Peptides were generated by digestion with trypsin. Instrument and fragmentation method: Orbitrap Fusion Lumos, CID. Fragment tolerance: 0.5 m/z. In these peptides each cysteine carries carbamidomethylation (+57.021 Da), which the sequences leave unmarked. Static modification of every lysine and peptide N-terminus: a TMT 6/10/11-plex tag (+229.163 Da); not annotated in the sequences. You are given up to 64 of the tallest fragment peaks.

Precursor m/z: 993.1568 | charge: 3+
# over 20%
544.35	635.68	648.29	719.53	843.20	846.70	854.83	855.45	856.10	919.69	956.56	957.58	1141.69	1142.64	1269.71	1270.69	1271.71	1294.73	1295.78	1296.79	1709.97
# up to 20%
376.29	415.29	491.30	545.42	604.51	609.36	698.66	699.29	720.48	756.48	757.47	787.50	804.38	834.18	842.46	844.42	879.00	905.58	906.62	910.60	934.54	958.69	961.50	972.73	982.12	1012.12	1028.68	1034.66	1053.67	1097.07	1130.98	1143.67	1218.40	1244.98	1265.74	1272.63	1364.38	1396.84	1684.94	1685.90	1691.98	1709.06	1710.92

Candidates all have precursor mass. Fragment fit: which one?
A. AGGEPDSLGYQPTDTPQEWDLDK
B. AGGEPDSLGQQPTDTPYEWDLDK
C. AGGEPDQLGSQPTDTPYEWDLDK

Result: B, AGGEPDSLGQQPTDTPYEWDLDK.

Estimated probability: 99%
What each peak is:
376.29 y1
491.30 y2
604.51 y3
719.53 y4
905.58 y5
1034.66 y6
1294.73 y8
698.66 y9++
415.29 b3
544.35 b4
756.48 b6
956.56 b8
1141.69 b10
1269.71 b11
635.68 b11++
842.46 b15++
972.73 b17++
545.42 b4 isotope
957.58 b8 isotope
1142.64 b10 isotope